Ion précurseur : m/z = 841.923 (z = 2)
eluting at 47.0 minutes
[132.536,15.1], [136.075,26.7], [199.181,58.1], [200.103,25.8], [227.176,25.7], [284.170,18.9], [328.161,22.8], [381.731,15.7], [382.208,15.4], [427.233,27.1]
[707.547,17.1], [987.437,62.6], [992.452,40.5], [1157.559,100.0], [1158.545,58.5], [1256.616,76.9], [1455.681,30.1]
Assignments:
200.103,b3
284.170,y2
328.161,b4
427.233,b5
987.437,y9
1157.559,y11
1256.616,y12
Suggested sequence: AGAQVVGISGDDIESHK
Match confidence: very likely, 90%
Close rivals: none
Mods: none
Elemental formula: C70H115N21O27
Calculated mass: 1681.8271 Da
Share of listed intensity explained: 52%
Backbone bonds with an ion: 6 of 16
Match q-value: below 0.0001
Order not shown by the fragments: A1-A3, G7-I8, S9-S15, H16-K17

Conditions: Derived from Solanum lycopersicum. The sample: strain: Micro-Tom; material: stamens from 10 mm floral buds. Enzyme used for proteolysis: trypsin. The instrument used was Q Exactive.